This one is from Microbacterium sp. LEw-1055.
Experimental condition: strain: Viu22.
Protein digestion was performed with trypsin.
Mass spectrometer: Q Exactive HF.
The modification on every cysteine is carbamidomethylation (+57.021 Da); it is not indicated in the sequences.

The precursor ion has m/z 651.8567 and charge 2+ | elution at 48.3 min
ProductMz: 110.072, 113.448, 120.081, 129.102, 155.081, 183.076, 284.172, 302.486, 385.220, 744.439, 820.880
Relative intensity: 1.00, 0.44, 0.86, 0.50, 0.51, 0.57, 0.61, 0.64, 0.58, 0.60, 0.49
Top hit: EAGTSIVFITHK
Reliability: high, 90%
Modifications: none | Molecular formula: C59H95N15O18 | Error: +0.7 ppm | Explained intensity: 69% | Cleavages seen: 3 of 11 | Precursor neutral mass: 1301.699 Da
Peak annotations:
110.072,immonium H
120.081,immonium F
284.172,y2
744.439,y6
385.220,y3
183.076,b2-H2O
129.102,y1-H2O